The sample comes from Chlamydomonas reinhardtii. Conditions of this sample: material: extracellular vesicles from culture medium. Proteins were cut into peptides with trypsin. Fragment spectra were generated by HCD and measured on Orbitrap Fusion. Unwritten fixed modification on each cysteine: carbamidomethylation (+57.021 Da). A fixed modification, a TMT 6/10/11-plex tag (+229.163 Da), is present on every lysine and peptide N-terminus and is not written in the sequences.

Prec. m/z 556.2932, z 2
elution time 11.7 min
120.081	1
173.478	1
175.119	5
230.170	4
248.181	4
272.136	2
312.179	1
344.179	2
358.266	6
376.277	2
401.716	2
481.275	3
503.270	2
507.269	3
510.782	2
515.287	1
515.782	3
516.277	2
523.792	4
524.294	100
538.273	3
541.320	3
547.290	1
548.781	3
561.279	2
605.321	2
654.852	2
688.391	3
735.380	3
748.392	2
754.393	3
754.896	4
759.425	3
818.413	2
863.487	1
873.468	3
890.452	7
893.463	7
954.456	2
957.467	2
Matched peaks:
120.081	imm F
175.119	y1
230.170	cleaved tag
272.136	y2-NH3
507.269	y4
524.294	prec-CH4SO++
541.320	b3-CH4SO
547.290	prec-H2O++
605.321	b3
688.391	b4-CH4SO
735.380	y6
759.425	b5-CH4SO
873.468	b6-CH4SO
Candidate peptides:
1) M(ox)VEFANR (90%)
PTMs: oxidation on M1; Calculated mass: 1110.5695 Da; Intensity explained: 64%; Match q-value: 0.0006; Source protein: Plasma membrane ATPase (PMA2, Q93Z22); Location: 466-472; Measured neutral mass: 1110.572 Da